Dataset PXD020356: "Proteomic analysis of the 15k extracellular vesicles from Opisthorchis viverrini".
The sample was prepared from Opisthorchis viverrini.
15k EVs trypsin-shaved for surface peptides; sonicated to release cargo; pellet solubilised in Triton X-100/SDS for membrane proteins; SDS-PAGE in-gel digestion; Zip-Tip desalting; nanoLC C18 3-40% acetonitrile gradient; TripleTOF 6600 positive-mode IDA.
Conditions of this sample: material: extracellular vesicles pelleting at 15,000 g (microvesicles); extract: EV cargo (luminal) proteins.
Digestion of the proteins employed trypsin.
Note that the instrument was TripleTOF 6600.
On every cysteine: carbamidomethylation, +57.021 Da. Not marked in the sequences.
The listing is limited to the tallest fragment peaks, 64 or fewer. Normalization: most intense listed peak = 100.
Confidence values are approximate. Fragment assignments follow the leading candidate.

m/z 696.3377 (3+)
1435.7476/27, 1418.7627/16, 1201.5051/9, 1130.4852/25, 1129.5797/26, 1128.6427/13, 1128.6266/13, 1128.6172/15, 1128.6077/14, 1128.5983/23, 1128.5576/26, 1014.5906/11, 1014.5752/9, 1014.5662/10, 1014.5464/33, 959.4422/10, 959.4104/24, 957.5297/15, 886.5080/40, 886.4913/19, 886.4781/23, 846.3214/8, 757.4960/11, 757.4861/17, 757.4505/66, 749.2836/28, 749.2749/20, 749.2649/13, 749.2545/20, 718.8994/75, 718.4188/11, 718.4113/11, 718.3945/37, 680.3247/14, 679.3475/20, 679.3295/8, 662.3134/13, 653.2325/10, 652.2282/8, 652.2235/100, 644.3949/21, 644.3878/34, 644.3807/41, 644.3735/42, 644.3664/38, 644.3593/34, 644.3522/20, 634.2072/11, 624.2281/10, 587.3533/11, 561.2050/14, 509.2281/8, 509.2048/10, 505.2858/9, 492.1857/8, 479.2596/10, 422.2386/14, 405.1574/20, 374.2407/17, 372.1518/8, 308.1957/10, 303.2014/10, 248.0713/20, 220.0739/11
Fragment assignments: {"y3 +GVK": 303.2014, "y4 +A": 374.2407, "y6 +NV": 587.3533, "y7 +G": 644.3735, "y8 +I": 757.4505, "y9 +E": 886.4913, "y10 +A": 957.5297, "y11 +G": 1014.5662, "y12 +N": 1128.5983, "y15++ +PPL": 718.3945, "b2 +CS": 248.0713, "b4 +PF": 492.1857, "b5 +C": 652.2235, "b6 +P": 749.2749, "b7 +P": 846.3214, "b8 +L": 959.4104, "b10 +NG": 1130.4852, "b11 +A": 1201.5051, "y15-NH3": 1418.7627, "b5-H2O": 634.2072, "a2": 220.0739, "a5": 624.2281, "int. PPL": 308.1957, "int. NGAE": 372.1518, "int. PFC": 405.1574, "int. PPLN": 422.2386, "int. PPLNG": 479.2596, "b5 13C": 653.2325}
Match: CSPFCPPLNGAEIGNVAGVK
Match confidence: confident
Modifications: only the fixed ones
Formula: C90H143N25O28S2
Theoretical neutral mass: 2085.9976 Da
Precursor error: -3.0 ppm
Explained intensity: 44%
Bonds covered: 14 of 19
From protein: UPAR/Ly6 domain-containing protein (X801_06676, A0A1S8WSP4)
Species: Opisthorchis viverrini